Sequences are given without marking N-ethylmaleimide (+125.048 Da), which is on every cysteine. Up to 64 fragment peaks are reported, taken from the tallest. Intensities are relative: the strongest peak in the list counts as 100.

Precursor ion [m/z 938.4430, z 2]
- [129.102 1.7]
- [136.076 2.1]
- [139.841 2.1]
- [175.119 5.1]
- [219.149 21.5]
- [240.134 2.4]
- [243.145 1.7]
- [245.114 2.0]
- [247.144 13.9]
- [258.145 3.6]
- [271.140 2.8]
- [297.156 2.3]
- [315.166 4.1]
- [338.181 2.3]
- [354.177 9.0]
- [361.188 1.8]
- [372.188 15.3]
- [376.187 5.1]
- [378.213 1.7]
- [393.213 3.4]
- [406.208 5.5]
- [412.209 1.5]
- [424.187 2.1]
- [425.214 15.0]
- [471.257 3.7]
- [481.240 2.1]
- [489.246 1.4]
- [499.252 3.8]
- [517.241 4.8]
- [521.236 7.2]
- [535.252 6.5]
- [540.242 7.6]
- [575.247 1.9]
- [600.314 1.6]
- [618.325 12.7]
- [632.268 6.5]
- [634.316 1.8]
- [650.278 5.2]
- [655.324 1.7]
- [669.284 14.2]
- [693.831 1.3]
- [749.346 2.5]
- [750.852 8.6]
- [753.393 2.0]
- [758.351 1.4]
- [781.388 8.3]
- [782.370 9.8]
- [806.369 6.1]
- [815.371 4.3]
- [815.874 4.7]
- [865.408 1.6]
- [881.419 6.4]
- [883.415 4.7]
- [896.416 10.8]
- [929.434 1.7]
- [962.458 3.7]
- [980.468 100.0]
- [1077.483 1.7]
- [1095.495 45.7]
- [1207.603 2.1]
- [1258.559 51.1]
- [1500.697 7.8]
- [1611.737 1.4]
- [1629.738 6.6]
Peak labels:
y1+	175.119
y2+	338.181
y3+	425.214
y4+	540.242
y5+	669.284
y6+	782.370
y7+	883.415
y8+	980.468
y9+	1095.495
y10+	1258.559
y11+	1500.697
y11++	750.852
y12+	1629.738
y12++	815.371
b2+	247.144
b3+	376.187
b4+	618.325
b5+	781.388
b6+	896.416
b9+	1207.603
y7-H2O+	865.408
y8-H2O+	962.458
y12-H2O+	1611.737
y12-H2O++	806.369
b4-H2O+	600.314
b8-NH3+	1077.483
a2+	219.149
a5+	753.393
precursor-H2O++	929.434
internal EK[+114.0429]-H2O	354.177
internal EK[+114.0429]	372.188
internal K[+114.0429]Y-CO	378.213
internal K[+114.0429]Y	406.208
internal VEK[+114.0429]	471.257
internal EK[+114.0429]Y-H2O	517.241
internal K[+114.0429]YD	521.236
internal EK[+114.0429]Y	535.252
internal VEK[+114.0429]Y	634.316
internal EK[+114.0429]YD	650.278
imm. Y	136.076
y12++ isotope	815.874
Sequence: FVEK[+114.0429]YDPTIEDSYR - 0.99
PTMs: a diglycine remnant of ubiquitin on K4
Matched intensity: 88%
Bond coverage: 12 of 13
From protein: Ras-related protein Rap-1 (rap-1, Q18246)
Specificity: one end was not made by the enzyme

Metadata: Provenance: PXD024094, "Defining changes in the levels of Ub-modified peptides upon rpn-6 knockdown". Source organism: Caenorhabditis elegans. Experimental condition: material: whole worms; genotype: wild type; time: day 5 of adulthood; extract: diGly (K-ε-GG) peptide enrichment; treatment: rpn-6 RNAi. Protease for the digest: trypsin. Spectra were acquired by HCD fragmentation; the instrument was Q Exactive HF.